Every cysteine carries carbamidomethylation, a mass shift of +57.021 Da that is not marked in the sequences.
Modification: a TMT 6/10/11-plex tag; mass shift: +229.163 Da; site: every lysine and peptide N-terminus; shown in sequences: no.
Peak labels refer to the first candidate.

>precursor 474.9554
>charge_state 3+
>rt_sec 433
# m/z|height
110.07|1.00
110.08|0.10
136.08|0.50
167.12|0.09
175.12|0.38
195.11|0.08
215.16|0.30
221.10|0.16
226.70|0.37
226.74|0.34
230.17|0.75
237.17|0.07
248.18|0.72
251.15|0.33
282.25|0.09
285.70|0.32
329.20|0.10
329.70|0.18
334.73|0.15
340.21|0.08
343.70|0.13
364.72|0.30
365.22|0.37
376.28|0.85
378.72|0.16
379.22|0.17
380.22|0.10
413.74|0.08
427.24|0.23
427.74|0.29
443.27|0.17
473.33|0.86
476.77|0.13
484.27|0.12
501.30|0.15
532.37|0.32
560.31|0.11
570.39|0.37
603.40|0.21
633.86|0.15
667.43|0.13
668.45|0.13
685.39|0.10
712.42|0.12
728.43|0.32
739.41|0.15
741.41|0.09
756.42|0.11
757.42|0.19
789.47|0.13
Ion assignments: 376.28 (y1), 473.33 (y2), 237.17 (y2^2+), 570.39 (y3), 285.70 (y3^2+), 667.43 (y4), 501.30 (b2), 251.15 (b2^2+), 685.39 (b4), 756.42 (b5), 378.72 (b5^2+), 427.24 (b6^2+), 484.27 (b2-17), 728.43 (a5), 230.17 (tag ion)
Plausible peptides:
1. RDPSAPPPK (good, 90%)
Mods: only the fixed ones; Precursor error: +3.3 ppm; Measured neutral mass: 1421.844 Da

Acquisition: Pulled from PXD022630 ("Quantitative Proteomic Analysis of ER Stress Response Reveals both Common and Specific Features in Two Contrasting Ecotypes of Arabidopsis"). The sample material stems from Arabidopsis thaliana. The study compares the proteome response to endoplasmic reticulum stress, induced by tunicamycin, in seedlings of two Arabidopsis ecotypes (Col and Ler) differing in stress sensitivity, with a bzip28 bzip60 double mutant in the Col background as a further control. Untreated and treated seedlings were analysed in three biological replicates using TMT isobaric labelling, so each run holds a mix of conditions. The sample was digested using trypsin. Fragmentation by HCD; spectra measured on Q Exactive.